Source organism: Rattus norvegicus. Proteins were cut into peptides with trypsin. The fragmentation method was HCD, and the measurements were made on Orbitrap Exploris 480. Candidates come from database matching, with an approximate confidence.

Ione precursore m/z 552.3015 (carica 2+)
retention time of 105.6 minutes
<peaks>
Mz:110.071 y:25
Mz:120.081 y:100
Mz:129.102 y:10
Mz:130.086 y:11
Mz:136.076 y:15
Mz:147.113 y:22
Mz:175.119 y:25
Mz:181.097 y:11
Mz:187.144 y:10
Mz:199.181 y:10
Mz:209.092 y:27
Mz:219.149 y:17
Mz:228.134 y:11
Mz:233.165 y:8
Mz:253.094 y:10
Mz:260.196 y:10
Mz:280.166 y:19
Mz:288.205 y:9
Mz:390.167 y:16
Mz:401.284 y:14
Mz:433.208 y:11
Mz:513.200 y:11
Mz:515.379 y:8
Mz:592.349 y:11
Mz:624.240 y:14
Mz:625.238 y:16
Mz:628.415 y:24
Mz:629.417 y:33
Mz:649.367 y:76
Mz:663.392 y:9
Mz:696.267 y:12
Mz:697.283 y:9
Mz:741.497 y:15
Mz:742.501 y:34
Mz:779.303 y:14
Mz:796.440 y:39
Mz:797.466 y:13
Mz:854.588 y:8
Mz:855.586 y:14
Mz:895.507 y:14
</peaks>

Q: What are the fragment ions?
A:
147.113,y1
260.196,y2
592.349,y5
649.367,y6
796.440,y7
895.507,y8
209.092,b2
129.102,y1-18
130.086,y1-17
181.097,a2
280.166,a3
120.081,Imm-F

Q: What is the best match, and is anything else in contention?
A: (pyro)-QPVFGANFIK
How sure: almost certain

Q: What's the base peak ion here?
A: The m/z 120.081 peak is Imm-F, meaning the immonium ion of phenylalanine.

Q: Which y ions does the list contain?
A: y1, y2, y5, y6, y7 and y8.

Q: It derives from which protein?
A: WW domain-binding protein 2 (Wbp2, Q8R478), residues 84 to 93.